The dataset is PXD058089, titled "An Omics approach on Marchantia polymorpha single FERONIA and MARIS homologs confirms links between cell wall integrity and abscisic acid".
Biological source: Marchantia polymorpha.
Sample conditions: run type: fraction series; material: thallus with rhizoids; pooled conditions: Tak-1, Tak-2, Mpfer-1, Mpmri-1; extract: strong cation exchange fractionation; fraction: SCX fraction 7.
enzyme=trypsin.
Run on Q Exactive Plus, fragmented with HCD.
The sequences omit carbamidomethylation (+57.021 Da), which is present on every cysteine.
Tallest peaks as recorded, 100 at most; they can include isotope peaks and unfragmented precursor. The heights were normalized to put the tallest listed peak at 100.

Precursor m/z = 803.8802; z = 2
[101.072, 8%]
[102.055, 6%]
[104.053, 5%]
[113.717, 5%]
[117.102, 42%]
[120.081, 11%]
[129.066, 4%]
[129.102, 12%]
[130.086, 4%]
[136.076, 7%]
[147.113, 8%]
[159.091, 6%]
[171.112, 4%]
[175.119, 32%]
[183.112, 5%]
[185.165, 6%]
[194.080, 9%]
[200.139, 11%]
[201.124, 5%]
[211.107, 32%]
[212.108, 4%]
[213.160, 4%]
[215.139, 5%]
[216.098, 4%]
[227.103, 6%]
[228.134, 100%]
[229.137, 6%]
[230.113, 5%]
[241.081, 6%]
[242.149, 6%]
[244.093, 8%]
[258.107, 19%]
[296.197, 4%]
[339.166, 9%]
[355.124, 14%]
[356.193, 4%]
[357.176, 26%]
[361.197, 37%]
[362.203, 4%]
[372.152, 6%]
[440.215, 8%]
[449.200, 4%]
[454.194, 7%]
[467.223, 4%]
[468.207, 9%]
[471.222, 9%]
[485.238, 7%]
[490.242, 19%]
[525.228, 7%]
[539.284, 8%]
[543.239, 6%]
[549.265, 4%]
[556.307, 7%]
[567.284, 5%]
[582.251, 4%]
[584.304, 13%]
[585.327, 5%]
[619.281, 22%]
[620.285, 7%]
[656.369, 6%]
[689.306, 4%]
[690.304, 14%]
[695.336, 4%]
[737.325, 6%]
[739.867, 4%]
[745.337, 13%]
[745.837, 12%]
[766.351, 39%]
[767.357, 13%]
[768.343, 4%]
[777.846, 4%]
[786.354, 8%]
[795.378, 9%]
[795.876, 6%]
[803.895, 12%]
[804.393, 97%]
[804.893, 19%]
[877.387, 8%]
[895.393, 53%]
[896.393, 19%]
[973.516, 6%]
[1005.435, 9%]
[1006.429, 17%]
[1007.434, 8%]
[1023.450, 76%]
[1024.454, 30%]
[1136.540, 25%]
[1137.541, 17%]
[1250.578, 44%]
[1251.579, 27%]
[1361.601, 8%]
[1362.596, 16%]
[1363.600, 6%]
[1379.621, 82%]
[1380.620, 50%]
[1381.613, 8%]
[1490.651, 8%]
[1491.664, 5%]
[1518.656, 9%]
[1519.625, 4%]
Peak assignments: 228.13 = b2, 1379.62 = y10, 1023.45 = y7, 895.39 = y6, 1380.62 = y10 13C, 1250.58 = y9, 766.35 = y5, 361.20 = y2, 211.11 = b2-NH3, 175.12 = y1, 1024.45 = y7 13C, 1251.58 = y9 13C, 357.18 = b3, 1136.54 = y8, 619.28 = y4, 258.11 = internal-QE, 490.24 = y3, 896.39 = y6 13C, 1137.54 = y8 13C, 1006.43 = y7-NH3, 1362.60 = y10-NH3, 767.36 = y5 13C, 584.30 = b5, 745.34 = y11-H2O++, 745.84 = y11-H2O++ 13C, 200.14 = a2, 120.08 = Imm-F, 1005.44 = y7-H2O, 471.22 = b4, 339.17 = b3-H2O, 1381.61 = y10 13C2, 244.09 = internal-EN, 1490.65 = y11-NH3, 877.39 = y6-H2O, 1007.43 = y7-NH3 13C, 1361.60 = y10-H2O, 101.07 = Imm-Q, 620.29 = y4 13C, 485.24 = internal-QENL, 454.19 = b4-NH3, 556.31 = a5, 229.14 = b2 13C, 372.15 = internal-QEN, 159.09 = Imm-W, 242.15 = internal-LQ, 102.06 = Imm-E, 1363.60 = y10-NH3 13C, 230.11 = internal-QE-CO, 1491.66 = y11-NH3 13C, 356.19 = internal-NLQ, 212.11 = b2-NH3 13C, 695.34 = b6-NH3, 216.10 = internal-EN-CO, 362.20 = y2 13C
Putative peptide: VQENLQEFEEWR
Probability: 99%
Mods: none
Molecular formula: C71H103N19O24
Monoisotopic mass: 1605.7423 Da
Error: +2.2 ppm
Share of listed intensity explained: 71%
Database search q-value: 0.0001
Neutral mass: 1605.746 Da